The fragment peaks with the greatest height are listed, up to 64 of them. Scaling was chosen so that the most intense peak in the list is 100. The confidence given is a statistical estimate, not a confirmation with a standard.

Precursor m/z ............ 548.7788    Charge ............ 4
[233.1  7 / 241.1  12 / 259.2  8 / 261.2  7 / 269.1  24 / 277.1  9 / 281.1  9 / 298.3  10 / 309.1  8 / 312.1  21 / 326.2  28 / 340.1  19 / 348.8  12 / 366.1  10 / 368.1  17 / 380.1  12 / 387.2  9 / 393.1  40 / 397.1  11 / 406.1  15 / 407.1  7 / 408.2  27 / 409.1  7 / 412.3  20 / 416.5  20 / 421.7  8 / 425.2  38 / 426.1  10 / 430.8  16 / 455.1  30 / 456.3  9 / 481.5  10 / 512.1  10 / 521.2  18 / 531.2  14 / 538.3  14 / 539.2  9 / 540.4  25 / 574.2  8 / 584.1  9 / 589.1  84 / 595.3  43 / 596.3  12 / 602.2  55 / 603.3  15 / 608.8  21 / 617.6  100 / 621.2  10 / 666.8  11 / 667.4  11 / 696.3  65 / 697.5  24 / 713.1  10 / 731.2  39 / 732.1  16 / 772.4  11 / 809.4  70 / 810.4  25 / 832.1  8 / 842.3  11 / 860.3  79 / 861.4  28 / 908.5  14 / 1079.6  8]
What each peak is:
298.3  y5++
309.1  b3-NH3
312.1  y2
326.2  b3
348.8  y6++
366.1  b6++
393.1  y11+++
408.2  y3-NH3
409.1  y3-NH3 13C
425.2  y3
426.1  y3 13C
430.8  b7++
455.1  b4
456.3  b4 13C
531.2  y15+++ or y10-H2O++
538.3  y4
540.4  y10++
589.1  y11++
595.3  y5
596.3  y5 13C
602.2  b5
603.3  b5 13C
617.6  y12++
666.8  y13++ or y18+++
696.3  y6
697.5  y6 13C
731.2  b6
732.1  b6 13C
809.4  y7
810.4  y7 13C
842.3  b7-H2O
860.3  b7
861.4  b7 13C
908.5  y8
1079.6  y10
Proposed sequence: GHMEFEEVGPGNVLTGLIHR
Estimated confidence: 99%
Mods: none; Elemental formula: C96H150N28O29S; Precursor mass error: +0.8 ppm; Matched intensity: 75%; Bond coverage: 15 of 19

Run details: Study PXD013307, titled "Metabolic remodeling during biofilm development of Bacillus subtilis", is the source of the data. Organism: Bacillus subtilis subsp. subtilis NCIB 3610 = ATCC 6051 = DSM 10. Proteolysis was carried out with trypsin. Fragmentation technique: HCD. Expect fragment mass errors of up to 0.5 m/z.